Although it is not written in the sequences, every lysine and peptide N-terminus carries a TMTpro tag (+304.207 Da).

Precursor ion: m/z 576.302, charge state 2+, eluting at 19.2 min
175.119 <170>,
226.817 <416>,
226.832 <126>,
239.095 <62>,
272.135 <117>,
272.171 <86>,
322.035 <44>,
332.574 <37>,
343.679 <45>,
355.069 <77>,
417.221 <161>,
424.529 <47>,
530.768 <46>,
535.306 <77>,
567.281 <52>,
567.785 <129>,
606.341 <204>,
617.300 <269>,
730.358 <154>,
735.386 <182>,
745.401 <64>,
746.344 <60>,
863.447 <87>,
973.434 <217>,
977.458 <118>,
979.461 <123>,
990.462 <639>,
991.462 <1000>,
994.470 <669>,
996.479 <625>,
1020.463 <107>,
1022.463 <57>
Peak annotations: 175.119 y1+ | 417.221 y3+ | 617.300 y5+ | 746.344 y6+ | 535.306 b2+ | 606.341 b3+ | 735.386 b4+ | 863.447 b5+ | 272.135 y2-NH3+ | 567.785 p-NH3++
Candidate: TEAEQNR, secure, 99%
Mods: only the fixed ones | Chemical formula: C40[13C]7H79N13[15N]2O18 | Calculated mass: 1150.5903 Da | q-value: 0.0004 | Measured neutral mass: 1150.589 Da | Order not fixed by the main ion series: none

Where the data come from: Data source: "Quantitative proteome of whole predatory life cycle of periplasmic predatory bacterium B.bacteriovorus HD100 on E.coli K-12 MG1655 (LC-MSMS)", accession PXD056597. Material from Bdellovibrio bacteriovorus HD100 was analysed. Digestion of the proteins employed trypsin. Analysis was carried out on Orbitrap Fusion Lumos.